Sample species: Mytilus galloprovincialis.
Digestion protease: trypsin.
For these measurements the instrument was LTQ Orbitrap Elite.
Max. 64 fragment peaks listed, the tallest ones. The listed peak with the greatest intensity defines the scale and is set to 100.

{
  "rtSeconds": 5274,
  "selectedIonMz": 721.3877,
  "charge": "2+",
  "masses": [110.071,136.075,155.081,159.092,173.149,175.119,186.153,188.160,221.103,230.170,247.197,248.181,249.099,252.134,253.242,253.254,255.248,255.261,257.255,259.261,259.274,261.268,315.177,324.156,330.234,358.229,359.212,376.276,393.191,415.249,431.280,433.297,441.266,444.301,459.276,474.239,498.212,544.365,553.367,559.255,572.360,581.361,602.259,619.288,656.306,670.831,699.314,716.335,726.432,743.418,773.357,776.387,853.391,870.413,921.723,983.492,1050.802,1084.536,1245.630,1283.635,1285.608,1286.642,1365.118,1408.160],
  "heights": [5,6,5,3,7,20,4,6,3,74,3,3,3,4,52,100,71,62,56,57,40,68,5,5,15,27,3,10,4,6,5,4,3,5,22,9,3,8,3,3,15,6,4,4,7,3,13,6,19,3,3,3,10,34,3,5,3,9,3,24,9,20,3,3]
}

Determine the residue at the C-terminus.
It is arginine (R).

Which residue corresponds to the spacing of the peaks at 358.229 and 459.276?
Observed 101.047, residue mass 101.048, matched to threonine (T).

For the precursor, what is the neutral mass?
1440.761 Da, which is the difference m/z − 1.00728 multiplied by 2.

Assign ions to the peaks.
  175.119 y1 +R
  393.191 y3 +SM
  619.288 y5 +PE
  716.335 y6 +P
  773.357 y7 +G
  870.413 y8 +P
  983.492 y9 +L
  1084.536 y10 +T
  358.229 b1 +[TMT6plex]-Q
  459.276 b2 +T
  572.360 b3 +L
  726.432 b5 +PG
  602.259 y5-NH3
  699.314 y6-NH3
  853.391 y8-NH3
  441.266 b2-H2O
  330.234 a1
  431.280 a2
  544.365 a3
  252.134 int. PGP
  324.156 int. PPE
  230.170 whole tag

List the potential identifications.
[TMT6plex]-QTLPGPPESMR
Conf.: high
Other candidates: none close

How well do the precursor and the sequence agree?
The error is +0.7 ppm relative to the theoretical m/z of 721.3872.

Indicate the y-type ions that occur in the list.
y1, y3, y5, y6, y7, y8, y9 and y10.

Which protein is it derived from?
Eukaryotic translation initiation factor 3 subunit C (MGAL_10B020145, A0A8B6D4L3), residues 681 to 691.